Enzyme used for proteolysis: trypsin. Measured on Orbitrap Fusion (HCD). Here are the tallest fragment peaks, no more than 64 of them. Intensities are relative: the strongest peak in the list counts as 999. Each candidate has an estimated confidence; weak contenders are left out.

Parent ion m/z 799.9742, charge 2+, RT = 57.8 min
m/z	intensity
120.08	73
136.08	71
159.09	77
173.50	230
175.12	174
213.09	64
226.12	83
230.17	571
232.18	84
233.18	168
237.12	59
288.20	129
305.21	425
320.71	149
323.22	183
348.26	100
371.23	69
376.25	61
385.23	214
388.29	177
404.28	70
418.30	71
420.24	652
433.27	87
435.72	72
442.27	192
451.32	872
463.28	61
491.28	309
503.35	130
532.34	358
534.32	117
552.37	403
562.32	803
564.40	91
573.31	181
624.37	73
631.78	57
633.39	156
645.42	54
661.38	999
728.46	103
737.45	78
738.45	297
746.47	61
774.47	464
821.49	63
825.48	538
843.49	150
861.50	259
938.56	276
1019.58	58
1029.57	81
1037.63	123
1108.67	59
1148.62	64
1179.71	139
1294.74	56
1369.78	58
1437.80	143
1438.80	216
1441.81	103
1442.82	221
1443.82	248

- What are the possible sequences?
  (+304.21)-DAAVISWTK(+304.21), confident

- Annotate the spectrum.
  661.38 -> b_4 | 451.32 -> y_1 | 562.32 -> b_3 | 420.24 -> b_1 | 825.48 -> y_4 | 774.47 -> b_5 | 305.21 -> whole tag | 552.37 -> y_2 | 491.28 -> b_2 | 738.45 -> y_3 | 938.56 -> y_5 | 861.50 -> b_6 | 633.39 -> a_4 | 843.49 -> b_6-H2O | 1179.71 -> y_8 | 1037.63 -> y_6 | 534.32 -> a_3 | 1029.57 -> b_7-H2O | 159.09 -> Imm-W | 1148.62 -> b_8 | 746.47 -> a_5 | 463.28 -> a_2 | 1108.67 -> y_7